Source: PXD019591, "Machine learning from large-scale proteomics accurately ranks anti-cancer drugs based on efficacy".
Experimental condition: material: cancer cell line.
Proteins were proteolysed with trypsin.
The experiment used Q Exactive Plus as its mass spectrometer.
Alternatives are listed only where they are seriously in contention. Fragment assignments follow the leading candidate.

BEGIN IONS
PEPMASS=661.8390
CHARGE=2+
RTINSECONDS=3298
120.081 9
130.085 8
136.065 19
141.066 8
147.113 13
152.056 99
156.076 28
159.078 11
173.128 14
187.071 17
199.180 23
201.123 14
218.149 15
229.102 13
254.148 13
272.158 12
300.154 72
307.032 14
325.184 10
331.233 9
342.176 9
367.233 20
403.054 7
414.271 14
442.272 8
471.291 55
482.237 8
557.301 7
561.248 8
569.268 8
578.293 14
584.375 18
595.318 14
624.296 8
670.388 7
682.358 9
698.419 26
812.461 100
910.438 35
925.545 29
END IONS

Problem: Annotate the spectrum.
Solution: 147.11: y1; 218.15: y2; 331.23: y3; 569.27: y5; 682.36: y6; 910.44: y8; 187.07: b2; 300.15: b3; 130.09: y1-NH3; 201.12: y2-NH3; 414.27: y4-H3PO4; 471.29: y5-H3PO4; 584.38: y6-H3PO4; 698.42: y7-H3PO4; 812.46: y8-H3PO4; 925.55: y9-H3PO4; 624.30: b6-NH3; 159.08: a2; 272.16: a3; 342.18: int. INN

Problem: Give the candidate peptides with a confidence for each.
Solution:
1. ADLINNLGT(ph)IAK (high, 99%)

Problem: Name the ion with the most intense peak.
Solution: m/z 812.461 is identified as y8-H3PO4, representing the last 8 residues (NNLGTIAK), charge 1+ after loss of phosphoric acid.

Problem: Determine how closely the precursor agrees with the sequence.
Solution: From the calculated m/z, 661.8394, an error of -0.6 ppm follows.

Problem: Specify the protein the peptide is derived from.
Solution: Heat shock protein HSP 90-alpha A2 (HSP90AA2P, Q14568), residues 101 to 112; the same sequence is also encoded elsewhere (other genes: 3).

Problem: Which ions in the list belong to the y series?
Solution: y1, y2, y3, y5, y6 and y8.